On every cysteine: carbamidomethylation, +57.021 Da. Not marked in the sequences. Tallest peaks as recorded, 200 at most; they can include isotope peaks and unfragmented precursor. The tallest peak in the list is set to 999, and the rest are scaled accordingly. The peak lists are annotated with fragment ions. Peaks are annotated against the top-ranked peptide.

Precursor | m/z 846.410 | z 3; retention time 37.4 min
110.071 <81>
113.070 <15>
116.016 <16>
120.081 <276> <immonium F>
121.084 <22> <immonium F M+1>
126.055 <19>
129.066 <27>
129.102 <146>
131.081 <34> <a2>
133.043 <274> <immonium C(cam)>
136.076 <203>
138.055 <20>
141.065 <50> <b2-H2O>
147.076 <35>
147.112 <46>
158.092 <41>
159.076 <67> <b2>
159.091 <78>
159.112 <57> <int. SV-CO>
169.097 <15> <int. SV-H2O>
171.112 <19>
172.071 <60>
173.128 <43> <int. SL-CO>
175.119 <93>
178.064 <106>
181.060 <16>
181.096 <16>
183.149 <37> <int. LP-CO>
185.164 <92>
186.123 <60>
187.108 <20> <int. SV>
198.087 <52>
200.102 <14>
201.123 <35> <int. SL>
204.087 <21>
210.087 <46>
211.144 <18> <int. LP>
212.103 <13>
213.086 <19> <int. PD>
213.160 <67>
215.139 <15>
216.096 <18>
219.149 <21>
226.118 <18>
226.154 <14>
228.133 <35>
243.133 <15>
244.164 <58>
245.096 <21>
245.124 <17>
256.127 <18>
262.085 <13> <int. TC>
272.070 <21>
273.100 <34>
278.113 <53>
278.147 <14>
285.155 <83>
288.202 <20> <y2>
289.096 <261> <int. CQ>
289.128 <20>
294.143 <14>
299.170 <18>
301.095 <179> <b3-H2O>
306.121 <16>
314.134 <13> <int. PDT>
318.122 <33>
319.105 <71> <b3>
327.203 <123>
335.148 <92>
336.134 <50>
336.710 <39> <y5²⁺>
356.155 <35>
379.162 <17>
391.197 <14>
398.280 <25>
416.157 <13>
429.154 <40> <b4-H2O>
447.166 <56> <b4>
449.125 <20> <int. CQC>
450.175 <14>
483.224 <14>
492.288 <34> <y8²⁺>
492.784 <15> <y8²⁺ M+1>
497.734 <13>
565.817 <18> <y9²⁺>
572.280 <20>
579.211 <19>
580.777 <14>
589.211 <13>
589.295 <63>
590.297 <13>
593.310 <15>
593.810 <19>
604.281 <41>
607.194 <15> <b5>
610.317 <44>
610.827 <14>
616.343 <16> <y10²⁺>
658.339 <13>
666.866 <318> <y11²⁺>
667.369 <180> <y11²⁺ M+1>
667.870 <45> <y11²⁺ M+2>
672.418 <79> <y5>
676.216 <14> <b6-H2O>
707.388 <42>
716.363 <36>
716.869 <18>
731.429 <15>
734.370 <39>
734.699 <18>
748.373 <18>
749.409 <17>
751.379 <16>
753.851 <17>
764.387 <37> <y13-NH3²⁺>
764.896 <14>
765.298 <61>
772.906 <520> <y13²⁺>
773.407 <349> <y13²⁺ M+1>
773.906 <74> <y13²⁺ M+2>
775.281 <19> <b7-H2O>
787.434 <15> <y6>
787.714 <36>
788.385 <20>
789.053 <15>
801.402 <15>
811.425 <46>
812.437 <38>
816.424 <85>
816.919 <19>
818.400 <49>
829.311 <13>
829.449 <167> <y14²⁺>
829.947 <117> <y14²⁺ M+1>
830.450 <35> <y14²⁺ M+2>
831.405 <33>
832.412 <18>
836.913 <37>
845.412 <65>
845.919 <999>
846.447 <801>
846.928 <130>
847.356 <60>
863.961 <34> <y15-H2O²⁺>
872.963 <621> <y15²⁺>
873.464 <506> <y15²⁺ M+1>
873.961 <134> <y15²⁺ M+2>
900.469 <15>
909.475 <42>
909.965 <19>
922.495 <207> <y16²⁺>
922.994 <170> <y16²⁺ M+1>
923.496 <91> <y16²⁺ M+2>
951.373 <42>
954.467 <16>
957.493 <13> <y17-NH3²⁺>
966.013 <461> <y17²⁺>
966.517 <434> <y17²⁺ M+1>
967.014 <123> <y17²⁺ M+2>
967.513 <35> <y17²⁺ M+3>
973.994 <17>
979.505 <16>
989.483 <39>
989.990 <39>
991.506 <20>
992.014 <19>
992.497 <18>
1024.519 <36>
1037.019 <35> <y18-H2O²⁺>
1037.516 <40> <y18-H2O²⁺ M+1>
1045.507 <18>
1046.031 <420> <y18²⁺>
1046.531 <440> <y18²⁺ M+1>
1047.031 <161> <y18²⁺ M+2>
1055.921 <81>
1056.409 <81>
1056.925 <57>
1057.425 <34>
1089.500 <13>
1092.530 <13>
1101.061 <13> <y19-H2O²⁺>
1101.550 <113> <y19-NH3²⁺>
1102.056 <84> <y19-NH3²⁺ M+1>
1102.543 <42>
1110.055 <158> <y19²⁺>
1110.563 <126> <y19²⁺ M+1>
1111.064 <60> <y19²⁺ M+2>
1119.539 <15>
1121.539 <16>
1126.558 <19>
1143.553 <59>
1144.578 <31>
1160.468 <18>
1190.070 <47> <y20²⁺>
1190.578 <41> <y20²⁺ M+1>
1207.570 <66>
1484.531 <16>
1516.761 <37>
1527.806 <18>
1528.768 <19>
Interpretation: GTCQCSVSLPDTTFPVDRVERL (very high)
Explained intensity: 56%; Precursor neutral mass: 2536.208 Da

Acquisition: Species sampled: Homo sapiens. Recorded for this sample: material: urine; clinical group: healthy; extract: protein fraction (ultrafiltration retentate, digested); fraction: fraction 6; method: LC-MS/MS, Q Exactive. Fragmentation: HCD.